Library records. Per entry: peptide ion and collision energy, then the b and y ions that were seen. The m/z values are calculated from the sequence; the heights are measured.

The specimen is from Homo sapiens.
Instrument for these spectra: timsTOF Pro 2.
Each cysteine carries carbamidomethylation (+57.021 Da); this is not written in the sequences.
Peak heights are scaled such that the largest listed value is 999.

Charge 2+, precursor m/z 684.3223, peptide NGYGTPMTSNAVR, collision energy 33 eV
1. pk 335.135 999 b3
2. pk 459.267 325 y4
3. pk 546.299 409 y5
4. pk 590.257 951 b6
5. pk 647.347 132 y6
6. pk 778.388 301 y7
7. pk 875.440 891 y8
8. pk 909.377 265 b9
9. pk 976.488 132 y9
10. pk 1033.510 746 y10

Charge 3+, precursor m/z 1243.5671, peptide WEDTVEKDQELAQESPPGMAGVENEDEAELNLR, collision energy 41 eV
1. pk 431.156 132 b3
2. pk 644.373 289 y5
3. pk 851.384 361 b14^2+
4. pk 894.900 313 b15^2+
5. pk 970.955 999 y18^2+
6. pk 1014.471 169 y19^2+
7. pk 1085.984 277 b19^2+
8. pk 1121.502 277 b20^2+
9. pk 1178.540 541 y22^2+
10. pk 1331.607 915 y11
11. pk 1444.659 301 b12
12. pk 1558.734 120 y14

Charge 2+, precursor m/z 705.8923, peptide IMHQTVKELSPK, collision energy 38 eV
1. pk 244.166 646 y2
2. pk 331.198 558 y3
3. pk 382.191 602 b3
4. pk 444.282 573 y4
5. pk 510.249 147 b4
6. pk 573.324 779 y5
7. pk 611.297 852 b5
8. pk 701.419 470 y6
9. pk 710.365 514 b6
10. pk 800.488 470 y7
11. pk 838.460 397 b7
12. pk 901.535 999 y8
13. pk 1029.594 176 y9
14. pk 1080.587 162 b9
15. pk 1166.653 925 y10
16. pk 1167.619 176 b10

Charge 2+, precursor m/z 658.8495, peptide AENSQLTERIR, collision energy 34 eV
1. pk 315.130 999 b3
2. pk 530.221 914 b5
3. pk 643.305 872 b6
4. pk 787.478 255 y6
5. pk 1029.496 531 b9
6. pk 1142.580 446 b10

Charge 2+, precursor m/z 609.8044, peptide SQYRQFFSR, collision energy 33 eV
1. pk 216.098 580 b2
2. pk 409.219 279 y3
3. pk 556.288 247 y4
4. pk 663.321 247 b5
5. pk 684.346 999 y5
6. pk 810.389 784 b6
7. pk 840.448 258 y6
8. pk 957.458 387 b7
9. pk 1044.490 107 b8

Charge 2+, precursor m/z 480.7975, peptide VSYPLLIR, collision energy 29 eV
1. pk 288.203 300 y2
2. pk 401.287 475 y3
3. pk 514.371 493 y4
4. pk 611.424 999 y5
5. pk 774.487 181 y6
6. pk 861.519 194 y7

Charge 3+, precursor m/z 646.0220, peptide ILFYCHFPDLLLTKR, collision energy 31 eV
1. pk 227.175 599 b2
2. pk 374.244 376 b3
3. pk 404.262 999 y3
4. pk 478.300 470 y8^2+
5. pk 517.346 552 y4
6. pk 551.835 458 y9^2+
7. pk 630.430 317 y5
8. pk 781.911 118 y12^2+
9. pk 834.397 282 b6
10. pk 855.445 482 y13^2+
11. pk 911.987 588 y14^2+
12. pk 955.594 118 y8
13. pk 1306.629 270 b10

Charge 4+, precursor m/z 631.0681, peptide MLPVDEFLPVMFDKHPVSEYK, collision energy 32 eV
1. pk 310.176 999 y2
2. pk 526.251 379 y4
3. pk 625.314 354 y10^2+
4. pk 625.319 329 y5
5. pk 685.323 759 b6
6. pk 690.834 139 y11^2+
7. pk 722.372 443 y6
8. pk 740.369 746 y12^2+
9. pk 788.895 708 y13^2+
10. pk 832.391 266 b7
11. pk 845.437 670 y14^2+
12. pk 859.431 152 y7
13. pk 987.526 480 y8
14. pk 1041.006 405 y17^2+
15. pk 1090.540 316 y18^2+
16. pk 1479.730 417 y12
17. pk 1576.783 480 y13

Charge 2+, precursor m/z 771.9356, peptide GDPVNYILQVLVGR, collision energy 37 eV
1. pk 232.140 74 y2
2. pk 270.108 409 b3
3. pk 331.209 496 y3
4. pk 369.177 510 b4
5. pk 444.293 577 y4
6. pk 483.220 563 b5
7. pk 543.361 409 y5
8. pk 646.283 831 b6
9. pk 671.420 791 y6
10. pk 759.367 436 b7
11. pk 784.504 650 y7
12. pk 872.451 362 b8
13. pk 897.588 563 y8
14. pk 1000.510 275 b9
15. pk 1060.651 610 y9
16. pk 1099.578 74 b10
17. pk 1174.694 999 y10
18. pk 1212.662 148 b11
19. pk 1273.763 67 y11
20. pk 1370.815 174 y12

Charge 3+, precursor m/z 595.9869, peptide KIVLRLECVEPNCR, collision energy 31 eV
1. pk 273.626 192 y4^2+
2. pk 426.787 202 b7^2+
3. pk 506.802 229 b8^2+
4. pk 546.245 834 y4
5. pk 556.336 834 b9^2+
6. pk 610.440 202 b5
7. pk 620.858 403 b10^2+
8. pk 666.811 202 y10^2+
9. pk 675.288 339 y5
10. pk 723.353 275 y11^2+
11. pk 772.887 999 y12^2+
12. pk 774.356 467 y6
13. pk 829.429 926 y13^2+
14. pk 852.567 101 b7
15. pk 934.387 202 y7
16. pk 1111.666 550 b9
17. pk 1176.514 110 y9
18. pk 1240.708 257 b10

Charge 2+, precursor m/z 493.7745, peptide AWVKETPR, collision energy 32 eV
1. pk 258.124 753 b2
2. pk 272.172 162 y2
3. pk 357.192 175 b3
4. pk 373.219 253 y3
5. pk 485.287 188 b4
6. pk 502.262 837 y4
7. pk 630.357 999 y5
8. pk 729.425 779 y6
9. pk 915.505 279 y7